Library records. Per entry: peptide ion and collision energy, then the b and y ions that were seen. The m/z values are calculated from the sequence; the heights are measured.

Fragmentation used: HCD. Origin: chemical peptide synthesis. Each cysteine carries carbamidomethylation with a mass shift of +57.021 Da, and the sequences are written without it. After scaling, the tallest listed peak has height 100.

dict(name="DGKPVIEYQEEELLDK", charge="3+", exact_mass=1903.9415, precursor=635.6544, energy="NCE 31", peakList={147.1128: (20, "y1"), 262.1397: (41, "y2"), 301.1506: (3, "b3"), 370.2029: (7, "b7^2"), 375.2238: (35, "y3"), 398.2034: (4, "b4"), 451.7346: (4, "b8^2"), 488.3079: (24, "y4"), 497.2718: (80, "b5"), 502.2508: (5, "y8^2"), 515.7639: (5, "b9^2"), 580.2852: (5, "b10^2"), 583.7824: (9, "y9^2"), 610.3559: (69, "b6"), 617.3505: (29, "y5"), 709.3277: (2, "b12^2"), 739.3985: (100, "b7"), 746.3931: (56, "y6"), 875.4357: (93, "y7"), 902.4618: (25, "b8"), 1003.4942: (29, "y8"), 1030.5204: (11, "b9"), 1166.5576: (18, "y9"), 1295.6001: (6, "y10"), 1417.6482: (2, "b12")})

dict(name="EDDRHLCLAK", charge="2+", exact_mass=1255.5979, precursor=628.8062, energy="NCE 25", peakList={147.1128: (11, "y1"), 218.1499: (11, "y2"), 331.2340: (6, "y3"), 449.2580: (14, "y7^2"), 463.6929: (17, "b7^2"), 491.2646: (9, "y4"), 506.7715: (100, "y8^2"), 516.2049: (3, "b4"), 520.2349: (21, "b8^2"), 555.7535: (35, "b9^2"), 564.2849: (8, "y9^2"), 604.3487: (2, "y5"), 653.2638: (3, "b5"), 741.4076: (3, "y6"), 766.3478: (7, "b6"), 926.3785: (5, "b7"), 1039.4625: (10, "b8"), 1110.4996: (16, "b9")})

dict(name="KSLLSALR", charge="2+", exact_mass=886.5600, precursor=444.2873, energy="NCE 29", peakList={175.1190: (11, "y1"), 216.1343: (5, "b2"), 329.2183: (4, "b3"), 359.2401: (4, "y3"), 442.3024: (2, "b4"), 446.2722: (29, "y4"), 559.3562: (43, "y5"), 600.3715: (1, "b6"), 672.4403: (38, "y6"), 713.4556: (2, "b7"), 759.4723: (100, "y7")})

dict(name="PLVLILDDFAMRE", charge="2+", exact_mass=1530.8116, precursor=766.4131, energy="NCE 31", peakList={211.1441: (100, "b2"), 304.1616: (4, "y2"), 310.2125: (89, "b3"), 423.2966: (64, "b4"), 435.2020: (3, "y3"), 506.2391: (5, "y4"), 536.3807: (20, "b5"), 649.4647: (3, "b6"), 653.3076: (22, "y5"), 764.4916: (2, "b7"), 768.3345: (25, "y6"), 879.5186: (1, "b8"), 883.3615: (41, "y7"), 996.4455: (80, "y8"), 1109.5295: (59, "y9"), 1222.6136: (58, "y10"), 1321.6820: (35, "y11"), 1434.7661: (5, "y12")})

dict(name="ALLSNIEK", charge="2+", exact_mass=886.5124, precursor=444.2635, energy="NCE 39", peakList={147.1128: (43, "y1"), 185.1284: (84, "b2"), 276.1554: (76, "y2"), 298.2125: (3, "b3"), 389.2395: (42, "y3"), 503.2824: (28, "y4"), 590.3144: (100, "y5"), 703.3985: (74, "y6"), 816.4825: (4, "y7")})